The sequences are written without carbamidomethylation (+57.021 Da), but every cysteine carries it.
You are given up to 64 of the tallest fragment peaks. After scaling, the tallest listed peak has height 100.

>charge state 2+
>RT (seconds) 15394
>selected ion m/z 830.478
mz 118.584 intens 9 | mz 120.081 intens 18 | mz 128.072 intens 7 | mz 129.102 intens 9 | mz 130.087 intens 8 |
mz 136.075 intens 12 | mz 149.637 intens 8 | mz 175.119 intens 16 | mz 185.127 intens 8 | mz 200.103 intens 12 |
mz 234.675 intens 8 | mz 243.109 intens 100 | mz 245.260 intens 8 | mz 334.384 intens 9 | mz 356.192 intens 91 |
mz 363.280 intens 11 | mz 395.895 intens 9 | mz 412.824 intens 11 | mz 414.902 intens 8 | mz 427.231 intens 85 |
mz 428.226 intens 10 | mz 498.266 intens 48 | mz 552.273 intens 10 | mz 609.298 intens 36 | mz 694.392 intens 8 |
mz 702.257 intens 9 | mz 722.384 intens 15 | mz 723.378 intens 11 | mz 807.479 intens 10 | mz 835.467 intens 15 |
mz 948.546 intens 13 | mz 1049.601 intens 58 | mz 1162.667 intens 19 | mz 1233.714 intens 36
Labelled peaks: b(2) = 243.109, b(3) = 356.192, b(4) = 427.231, y(9) = 1049.601, b(5) = 498.266, y(5) = 609.298, y(11) = 1233.714, y(10) = 1162.667, immonium F = 120.081, y(1) = 175.119, y(6) = 722.384, y(7) = 835.467, y(8) = 948.546, y(4) = 552.273, b(8)-H2O = 807.479, int. LA = 185.127, b(7)-H2O = 694.392
Hits: {"(+43.01)-AQLAAITLIIGTFER": "99%"}
Modifications: carbamylation on the N-terminus
Calculated mass: 1658.9356 Da
Explained intensity: 79%
Source protein: Vacuolar protein sorting-associated protein 35 (VPS35, Q96QK1)
Location: 623-637
Taxon: Homo sapiens
Residues whose order the peaks leave open: A1-Q2, T12-E14

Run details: The sample was obtained from Homo sapiens. Recorded for this sample: material: cell line; strain: OVKATE. Proteolytic enzyme: trypsin. Fragmentation was carried out by HCD.